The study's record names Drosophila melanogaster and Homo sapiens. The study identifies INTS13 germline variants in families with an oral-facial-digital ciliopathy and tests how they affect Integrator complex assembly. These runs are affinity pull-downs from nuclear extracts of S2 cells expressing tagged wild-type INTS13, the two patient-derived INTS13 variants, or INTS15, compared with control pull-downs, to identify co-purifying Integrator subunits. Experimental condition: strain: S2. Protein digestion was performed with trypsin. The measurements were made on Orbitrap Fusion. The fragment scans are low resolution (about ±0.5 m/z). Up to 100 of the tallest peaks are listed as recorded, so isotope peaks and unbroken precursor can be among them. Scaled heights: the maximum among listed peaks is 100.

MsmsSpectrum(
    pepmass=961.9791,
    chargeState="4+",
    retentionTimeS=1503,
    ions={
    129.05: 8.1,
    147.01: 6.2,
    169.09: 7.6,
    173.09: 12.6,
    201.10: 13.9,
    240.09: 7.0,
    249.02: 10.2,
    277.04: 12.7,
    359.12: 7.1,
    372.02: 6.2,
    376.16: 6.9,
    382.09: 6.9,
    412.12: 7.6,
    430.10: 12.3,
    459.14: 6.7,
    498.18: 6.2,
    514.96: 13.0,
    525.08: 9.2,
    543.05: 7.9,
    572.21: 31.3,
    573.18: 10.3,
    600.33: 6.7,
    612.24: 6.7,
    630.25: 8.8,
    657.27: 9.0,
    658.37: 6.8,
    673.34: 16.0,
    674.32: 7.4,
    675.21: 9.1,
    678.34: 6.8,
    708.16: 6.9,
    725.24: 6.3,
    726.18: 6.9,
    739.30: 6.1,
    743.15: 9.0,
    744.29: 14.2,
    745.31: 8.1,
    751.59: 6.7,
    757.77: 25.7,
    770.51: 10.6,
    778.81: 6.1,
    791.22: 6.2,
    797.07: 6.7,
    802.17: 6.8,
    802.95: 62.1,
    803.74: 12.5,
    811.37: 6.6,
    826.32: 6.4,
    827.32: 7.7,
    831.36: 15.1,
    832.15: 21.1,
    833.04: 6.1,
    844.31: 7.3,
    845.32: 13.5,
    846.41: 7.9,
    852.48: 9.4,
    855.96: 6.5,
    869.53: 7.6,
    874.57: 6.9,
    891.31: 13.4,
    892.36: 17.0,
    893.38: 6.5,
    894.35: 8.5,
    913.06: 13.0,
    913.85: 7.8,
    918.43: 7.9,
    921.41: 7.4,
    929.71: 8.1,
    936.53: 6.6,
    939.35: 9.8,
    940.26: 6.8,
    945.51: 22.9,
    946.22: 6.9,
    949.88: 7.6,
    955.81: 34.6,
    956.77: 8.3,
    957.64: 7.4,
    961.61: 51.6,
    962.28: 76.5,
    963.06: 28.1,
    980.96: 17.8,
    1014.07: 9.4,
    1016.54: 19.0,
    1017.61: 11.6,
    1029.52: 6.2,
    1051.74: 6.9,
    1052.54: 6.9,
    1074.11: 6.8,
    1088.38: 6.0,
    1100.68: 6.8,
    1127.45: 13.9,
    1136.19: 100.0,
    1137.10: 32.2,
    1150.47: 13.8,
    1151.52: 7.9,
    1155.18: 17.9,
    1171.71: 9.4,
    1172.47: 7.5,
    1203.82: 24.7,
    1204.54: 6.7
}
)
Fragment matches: {"147.01": "y1 +K", "376.16": "y3 +QT", "572.21": "y5 +PV", "673.34": "y6 +T", "744.29": "y7 +A", "845.32": "y8 +T", "852.48": "y17²⁺", "945.51": "y19²⁺ +GE", "980.96": "y20²⁺ +A", "1016.54": "y21²⁺ +A", "1136.19": "y24²⁺ +PAA", "757.77": "y24³⁺", "1171.71": "y25²⁺ +A", "929.71": "y30³⁺", "201.10": "b2 +SL", "430.10": "b4 +ND", "630.25": "b6 +LS", "743.15": "b7 +L", "844.31": "b8 +T", "129.05": "y1-H2O", "359.12": "y3-NH3", "412.12": "b4-H2O", "525.08": "b5-H2O", "612.24": "b6-H2O", "826.32": "b8-H2O", "939.35": "b9-H2O", "173.09": "a2", "573.18": "y5 M+1", "674.32": "y6 M+1", "745.31": "y7 M+1", "846.41": "y8 M+1", "940.26": "b9-H2O M+1"}
Call: SLNDLSLTITTGGETAPAAAAGEGGEKAESAETATPVQTK, probability 99%
Modifications: none | Formula: C160H266N44O65 | Calculated monoisotopic mass: 3843.8862 Da | Measured neutral mass: 3843.887 Da | Order not shown by the fragments: S1-L2, N3-D4, L5-S6, I9-T10, T11-T15, P17-A19, G22-E23, G24-E32, P36-V37, Q38-T39